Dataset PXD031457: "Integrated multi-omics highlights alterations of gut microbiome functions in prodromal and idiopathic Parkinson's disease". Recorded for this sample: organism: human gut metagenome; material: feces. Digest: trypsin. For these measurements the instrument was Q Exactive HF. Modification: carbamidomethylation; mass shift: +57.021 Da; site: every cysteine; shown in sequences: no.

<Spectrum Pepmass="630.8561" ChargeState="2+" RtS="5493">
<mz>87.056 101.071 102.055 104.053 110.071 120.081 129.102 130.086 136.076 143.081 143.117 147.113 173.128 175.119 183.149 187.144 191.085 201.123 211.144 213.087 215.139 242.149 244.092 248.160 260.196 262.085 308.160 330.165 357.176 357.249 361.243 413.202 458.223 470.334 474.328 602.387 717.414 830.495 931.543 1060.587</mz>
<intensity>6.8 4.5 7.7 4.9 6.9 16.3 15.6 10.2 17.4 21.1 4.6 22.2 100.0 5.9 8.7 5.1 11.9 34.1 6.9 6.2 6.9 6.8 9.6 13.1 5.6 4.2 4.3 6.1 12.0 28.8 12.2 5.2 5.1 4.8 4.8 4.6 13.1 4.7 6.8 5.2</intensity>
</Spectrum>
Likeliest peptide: SLETIDQILTK
Match confidence: 0.99
Close rivals: none in contention
Molecular formula: C55H97N13O20; Error: +0.3 ppm; Share of listed intensity explained: 66%; Bonds covered: 9 of 10; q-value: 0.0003; Precursor neutral mass: 1259.698 Da; Residues the ladder does not order: S1-L2
Fragment annotation:
101.07  imm Q
102.06  imm E
129.10  y1-H2O
130.09  y1-NH3
147.11  y1
173.13  a2
187.14  int TI-CO
201.12  b2
215.14  int TI
242.15  int QI
244.09  int DQ
248.16  y2
330.17  b3
357.18  int IDQ
361.24  y3
413.20  b4-H2O
458.22  int TIDQ
474.33  y4
602.39  y5
717.41  y6
830.50  y7
931.54  y8
1060.59  y9